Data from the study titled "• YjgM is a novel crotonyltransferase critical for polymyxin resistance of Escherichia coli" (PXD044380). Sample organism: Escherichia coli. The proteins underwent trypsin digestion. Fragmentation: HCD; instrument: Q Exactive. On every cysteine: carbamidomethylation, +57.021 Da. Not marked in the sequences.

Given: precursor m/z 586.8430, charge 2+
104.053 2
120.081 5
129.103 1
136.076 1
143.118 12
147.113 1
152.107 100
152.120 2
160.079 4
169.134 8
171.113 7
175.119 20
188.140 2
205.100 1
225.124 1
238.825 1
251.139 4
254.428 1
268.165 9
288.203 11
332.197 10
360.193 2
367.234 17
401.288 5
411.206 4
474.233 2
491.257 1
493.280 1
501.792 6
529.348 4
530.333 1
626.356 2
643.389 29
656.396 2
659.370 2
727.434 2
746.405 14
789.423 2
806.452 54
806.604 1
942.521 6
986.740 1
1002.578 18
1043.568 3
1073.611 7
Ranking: {"VAK[Crotonyl]YNQLIR": "99%"}
Calculated monoisotopic mass: 1171.6713 Da
Precursor mass error: +0.1 ppm
Share of listed intensity explained: 55%
Taxon: Escherichia coli
Order not shown by the fragments: none
Peak labels:
ion	m/z
y6+	806.45
y5+	643.39
y1+	175.12
y7+	1002.58
b3+	367.23
a2+	143.12
y2+	288.20
internal-K[Crotonyl]Y-CO	332.20
internal-AK[Crotonyl]	268.17
b2+	171.11
y8+	1073.61
y7++	501.79
y3+	401.29
y4+	529.35
y6-NH3+	789.42
internal-K[Crotonyl]YN	474.23
internal-K[Crotonyl]Y	360.19
imm Y	136.08
y7-NH3++	493.28